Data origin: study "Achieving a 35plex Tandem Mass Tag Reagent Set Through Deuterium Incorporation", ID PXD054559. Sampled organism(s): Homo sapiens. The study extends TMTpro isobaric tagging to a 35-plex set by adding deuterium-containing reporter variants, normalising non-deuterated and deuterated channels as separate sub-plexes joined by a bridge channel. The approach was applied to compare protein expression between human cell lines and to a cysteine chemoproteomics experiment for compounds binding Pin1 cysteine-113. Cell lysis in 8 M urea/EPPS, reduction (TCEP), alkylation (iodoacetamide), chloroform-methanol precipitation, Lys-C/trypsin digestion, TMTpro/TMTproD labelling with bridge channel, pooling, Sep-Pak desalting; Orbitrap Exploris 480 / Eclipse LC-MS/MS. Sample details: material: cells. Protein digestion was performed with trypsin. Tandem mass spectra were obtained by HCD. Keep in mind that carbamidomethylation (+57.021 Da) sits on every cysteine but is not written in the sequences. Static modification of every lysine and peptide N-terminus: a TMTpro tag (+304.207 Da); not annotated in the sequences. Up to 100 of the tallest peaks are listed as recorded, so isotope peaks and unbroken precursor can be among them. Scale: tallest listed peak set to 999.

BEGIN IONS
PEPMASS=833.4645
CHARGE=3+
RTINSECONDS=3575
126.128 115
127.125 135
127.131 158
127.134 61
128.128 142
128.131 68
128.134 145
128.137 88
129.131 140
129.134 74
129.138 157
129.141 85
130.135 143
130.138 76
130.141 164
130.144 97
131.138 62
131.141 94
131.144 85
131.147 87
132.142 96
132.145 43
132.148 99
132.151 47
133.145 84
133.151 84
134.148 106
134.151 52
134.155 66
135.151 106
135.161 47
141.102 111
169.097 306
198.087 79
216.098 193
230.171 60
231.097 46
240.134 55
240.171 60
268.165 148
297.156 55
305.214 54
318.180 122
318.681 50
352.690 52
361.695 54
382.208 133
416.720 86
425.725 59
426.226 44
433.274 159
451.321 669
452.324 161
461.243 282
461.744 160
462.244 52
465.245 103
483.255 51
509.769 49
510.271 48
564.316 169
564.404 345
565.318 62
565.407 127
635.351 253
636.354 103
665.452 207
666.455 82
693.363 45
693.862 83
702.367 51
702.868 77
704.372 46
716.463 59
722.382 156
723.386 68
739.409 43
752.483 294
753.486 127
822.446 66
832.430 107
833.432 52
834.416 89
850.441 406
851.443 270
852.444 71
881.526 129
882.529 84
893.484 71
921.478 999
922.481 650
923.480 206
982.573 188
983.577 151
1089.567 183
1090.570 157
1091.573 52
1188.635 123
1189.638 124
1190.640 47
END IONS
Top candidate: QMASQAPAVNTLTESTLK
How sure: 0.99
Modifications: only the fixed ones
Calculated monoisotopic mass: 2497.3707 Da
Precursor error: +0.4 ppm
Matched intensity: 86%
Bond coverage: 14 of 17
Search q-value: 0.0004
Taxon: Homo sapiens
Fragment ions:
* 126.128 = reporter
* 127.125 = reporter
* 127.131 = reporter
* 127.134 = reporter
* 128.128 = reporter
* 128.131 = reporter
* 128.134 = reporter
* 128.137 = reporter
* 129.131 = reporter
* 129.134 = reporter
* 129.138 = reporter
* 129.141 = reporter
* 130.135 = reporter
* 130.138 = reporter
* 130.141 = reporter
* 130.144 = reporter
* 131.138 = reporter
* 131.141 = reporter
* 131.144 = reporter
* 131.147 = reporter
* 132.142 = reporter
* 132.145 = reporter
* 132.148 = reporter
* 132.151 = reporter
* 133.145 = reporter
* 133.151 = reporter
* 134.148 = reporter
* 134.151 = reporter
* 134.155 = reporter
* 135.151 = reporter
* 135.161 = reporter
* 141.102 = internal-AP-CO
* 169.097 = internal-AP
* 198.087 = internal-SQ-H2O
* 216.098 = internal-SQ
* 231.097 = internal-TE
* 240.134 = internal-APA
* 268.165 = internal-PAV
* 297.156 = internal-QAP
* 305.214 = whole tag
* 382.208 = internal-PAVN
* 433.274 = b1+
* 451.321 = y1+
* 452.324 = y1+ 13C
* 483.255 = internal-PAVNT
* 564.316 = b2+
* 564.404 = y2+
* 565.318 = b2+ 13C
* 565.407 = y2+ 13C
* 635.351 = b3+
* 636.354 = b3+ 13C
* 665.452 = y3+
* 666.455 = y3+ 13C
* 704.372 = b4-H2O+
* 722.382 = b4+
* 723.386 = b4+ 13C
* 752.483 = y4+
* 753.486 = y4+ 13C
* 822.446 = a5+
* 850.441 = b5+
* 851.443 = b5+ 13C
* 852.444 = b5+ 13C2
* 881.526 = y5+
* 882.529 = y5+ 13C
* 893.484 = a6+
* 921.478 = b6+
* 922.481 = b6+ 13C
* 923.480 = b6+ 13C2
* 982.573 = y6+
* 983.577 = y6+ 13C
* 1089.567 = b8+
* 1090.570 = b8+ 13C
* 1091.573 = b8+ 13C2
* 1188.635 = b9+
* 1189.638 = b9+ 13C
* 1190.640 = b9+ 13C2